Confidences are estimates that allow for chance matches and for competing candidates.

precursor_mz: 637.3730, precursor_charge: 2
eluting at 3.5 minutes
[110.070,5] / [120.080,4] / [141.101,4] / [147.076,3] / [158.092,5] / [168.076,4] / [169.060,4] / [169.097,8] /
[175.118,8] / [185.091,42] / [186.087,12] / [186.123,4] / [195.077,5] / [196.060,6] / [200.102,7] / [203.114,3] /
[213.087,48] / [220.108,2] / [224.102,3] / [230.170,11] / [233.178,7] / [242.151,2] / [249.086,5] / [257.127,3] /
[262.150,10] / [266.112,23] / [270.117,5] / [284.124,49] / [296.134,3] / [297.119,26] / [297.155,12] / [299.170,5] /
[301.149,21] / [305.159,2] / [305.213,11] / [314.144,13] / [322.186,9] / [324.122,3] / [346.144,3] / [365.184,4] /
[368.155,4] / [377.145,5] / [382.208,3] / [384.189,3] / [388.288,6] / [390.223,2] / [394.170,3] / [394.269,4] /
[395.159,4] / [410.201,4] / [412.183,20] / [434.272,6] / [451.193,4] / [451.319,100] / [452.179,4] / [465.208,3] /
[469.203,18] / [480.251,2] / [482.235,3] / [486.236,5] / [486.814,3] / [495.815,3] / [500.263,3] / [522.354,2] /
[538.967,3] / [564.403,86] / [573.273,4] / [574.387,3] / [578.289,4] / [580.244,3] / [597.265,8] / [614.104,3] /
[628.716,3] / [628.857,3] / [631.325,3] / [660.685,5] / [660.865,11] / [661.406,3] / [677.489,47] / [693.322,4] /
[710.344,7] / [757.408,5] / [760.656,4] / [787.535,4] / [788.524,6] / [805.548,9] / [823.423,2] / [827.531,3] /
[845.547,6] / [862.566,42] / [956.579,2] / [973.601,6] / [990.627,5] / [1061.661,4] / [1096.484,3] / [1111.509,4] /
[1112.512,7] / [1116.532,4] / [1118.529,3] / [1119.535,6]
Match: DPAQGQLLK[+304.2071] (prob. 99%)
Chemical formula: C50[13C]7H97N13[15N]2O17 | Theoretical neutral mass: 1272.7362 Da | Matched intensity: 69% | Backbone bonds with an ion: 7 of 8 | Protein: Glycerol-3-phosphate dehydrogenase [NAD(+)], cytoplasmic (GPD1, P21695) | Location: 170-178 | Protein's organism: Homo sapiens | Observed mass: 1272.731 Da | Stretches of unproven order: D1-P2
Peak identities: 141.10 is int(PA-CO) | 158.09 is int(QG-CO) | 169.10 is int(PA) | 185.09 is a2 | 186.09 is int(QG) | 195.08 is b2-H2O | 200.10 is int(AQ) | 213.09 is b2 | 242.15 is int(QL) | 266.11 is b3-H2O | 284.12 is b3 | 297.16 is int(PAQ) | 299.17 is int(GQL) | 305.21 is tag ion | 314.14 is int(QGQ) | 384.19 is a4 | 394.17 is b4-H2O | 395.16 is b4-NH3 | 412.18 is b4 | 451.19 is b5-H2O | 451.32 is y1 | 452.18 is b5-NH3 | 469.20 is b5 | 482.24 is int(PAQGQ) | 495.82 is y6++ | 564.40 is y2 | 597.27 is b6 | 628.86 is p-NH3++ | 677.49 is y3 | 693.32 is b7-NH3 | 710.34 is b7 | 787.54 is y4-H2O | 788.52 is y4-NH3 | 805.55 is y4 | 823.42 is b8 | 845.55 is y5-NH3 | 862.57 is y5 | 973.60 is y6-NH3 | 990.63 is y6 | 1061.66 is y7

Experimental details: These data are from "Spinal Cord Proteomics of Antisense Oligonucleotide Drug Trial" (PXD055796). In terms of species, the sample is from Homo sapiens. The sample: run type: fraction series; material: spinal cord tissue; extract: high-pH reversed-phase peptide fraction; fraction: 56. Digestion was done with trypsin. The measurements used Orbitrap Astral as the mass spectrometer and HCD for fragmentation.